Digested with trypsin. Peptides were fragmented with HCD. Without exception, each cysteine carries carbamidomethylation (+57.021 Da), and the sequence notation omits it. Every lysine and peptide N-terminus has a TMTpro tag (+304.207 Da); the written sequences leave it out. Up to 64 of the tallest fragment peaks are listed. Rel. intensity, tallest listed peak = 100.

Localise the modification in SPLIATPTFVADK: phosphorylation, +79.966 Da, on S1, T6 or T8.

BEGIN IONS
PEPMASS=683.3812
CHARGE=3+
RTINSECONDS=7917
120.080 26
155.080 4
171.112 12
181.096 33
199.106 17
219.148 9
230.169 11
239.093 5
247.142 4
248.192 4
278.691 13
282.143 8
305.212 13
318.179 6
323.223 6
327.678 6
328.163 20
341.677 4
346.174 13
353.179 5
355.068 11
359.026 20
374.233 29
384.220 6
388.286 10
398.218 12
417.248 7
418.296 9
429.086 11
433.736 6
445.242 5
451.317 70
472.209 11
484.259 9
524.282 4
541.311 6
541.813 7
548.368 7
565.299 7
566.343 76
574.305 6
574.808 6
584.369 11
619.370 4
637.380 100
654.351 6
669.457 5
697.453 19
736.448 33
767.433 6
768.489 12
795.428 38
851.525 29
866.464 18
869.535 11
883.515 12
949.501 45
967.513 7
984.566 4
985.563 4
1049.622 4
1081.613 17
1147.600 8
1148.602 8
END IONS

The signal assigned to b1 at 472.209, b4 at 795.428 and b5 at 866.464 is compatible with S1 and not with T6. For b4 at 795.428, b5 at 866.464 and y7 at 1081.613, S1 gives a match and placement on T8 gives none. The site turns out to be S1: S[Phospho]PLIATPTFVADK.

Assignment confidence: 99%
Annotation: 637.380 y3, 566.343 y2, 451.317 y1, 949.501 b6-H2O, 795.428 b4, 181.096 internal-TP-H2O, 736.448 y4, 120.080 Imm-F, 328.163 internal-PTF-H2O, 697.453 b4-H3PO4, 866.464 b5, 199.106 internal-TP, 1081.613 y7, 305.212 whole tag, 346.174 internal-PTF, 768.489 b5-H3PO4, 883.515 y5, 171.112 internal-VA, 584.369 b3-H3PO4, 869.535 b6-H3PO4, 472.209 b1, 219.148 internal-FV-CO, 1148.602 b8-H2O+i, 1147.600 b8-H2O, 967.513 b6, 541.813 y7²⁺+i, 541.311 y7²⁺, 318.179 internal-FVA, 654.351 a3, 767.433 a4, 445.242 internal-PTFV, 247.142 internal-FV, 619.370 y3-H2O, 985.563 y6+i, 984.566 y6